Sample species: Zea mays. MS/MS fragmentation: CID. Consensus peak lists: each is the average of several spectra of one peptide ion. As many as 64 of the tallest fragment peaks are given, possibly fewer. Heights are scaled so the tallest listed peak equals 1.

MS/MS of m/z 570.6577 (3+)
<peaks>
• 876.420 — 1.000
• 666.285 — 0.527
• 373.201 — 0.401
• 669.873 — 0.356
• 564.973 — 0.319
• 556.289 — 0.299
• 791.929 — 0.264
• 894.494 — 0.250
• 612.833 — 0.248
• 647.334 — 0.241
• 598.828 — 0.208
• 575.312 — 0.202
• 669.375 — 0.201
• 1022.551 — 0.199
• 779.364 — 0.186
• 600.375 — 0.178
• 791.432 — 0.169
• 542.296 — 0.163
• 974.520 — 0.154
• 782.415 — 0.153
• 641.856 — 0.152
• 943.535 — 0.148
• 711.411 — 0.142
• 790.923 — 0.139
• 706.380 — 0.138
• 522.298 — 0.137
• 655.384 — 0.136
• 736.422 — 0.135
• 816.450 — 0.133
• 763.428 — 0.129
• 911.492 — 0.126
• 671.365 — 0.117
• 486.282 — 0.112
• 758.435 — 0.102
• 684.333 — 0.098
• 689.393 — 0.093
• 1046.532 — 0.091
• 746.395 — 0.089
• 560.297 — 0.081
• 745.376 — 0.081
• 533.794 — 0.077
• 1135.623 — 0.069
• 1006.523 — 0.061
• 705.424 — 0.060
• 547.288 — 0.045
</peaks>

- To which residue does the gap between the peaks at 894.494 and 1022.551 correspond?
  A gap of 128.057 fits glutamine (Q), residue mass 128.059.

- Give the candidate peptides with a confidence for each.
  KGLEFLQGTHLLPEK
P(correct): 0.99

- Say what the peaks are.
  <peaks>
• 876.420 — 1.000 ?
• 666.285 — 0.527 ?
• 373.201 — 0.401 y3
• 669.873 — 0.356 ?
• 564.973 — 0.319 parent-NH3+++
• 556.289 — 0.299 b10++
• 791.929 — 0.264 y14++ isotope
• 894.494 — 0.250 y8
• 612.833 — 0.248 b11++
• 647.334 — 0.241 ?
• 598.828 — 0.208 ?
• 575.312 — 0.202 b5
• 669.375 — 0.201 b12++
• 1022.551 — 0.199 y9
• 779.364 — 0.186 ?
• 600.375 — 0.178 ?
• 791.432 — 0.169 y14++
• 542.296 — 0.163 ?
• 974.520 — 0.154 b9
• 782.415 — 0.153 b14++
• 641.856 — 0.152 y11++
• 943.535 — 0.148 ?
• 711.411 — 0.142 ?
• 790.923 — 0.139 ?
• 706.380 — 0.138 y12++
• 522.298 — 0.137 ?
• 655.384 — 0.136 ?
• 736.422 — 0.135 y6
• 816.450 — 0.133 b7
• 763.428 — 0.129 ?
• 911.492 — 0.126 ?
• 671.365 — 0.117 b6-NH3
• 486.282 — 0.112 y4
• 758.435 — 0.102 ?
• 684.333 — 0.098 ?
• 689.393 — 0.093 ?
• 1046.532 — 0.091 ?
• 746.395 — 0.089 ?
• 560.297 — 0.081 ?
• 745.376 — 0.081 ?
• 533.794 — 0.077 ?
• 1135.623 — 0.069 y10
• 1006.523 — 0.061 ?
• 705.424 — 0.060 ?
• 547.288 — 0.045 b10-H2O++
</peaks>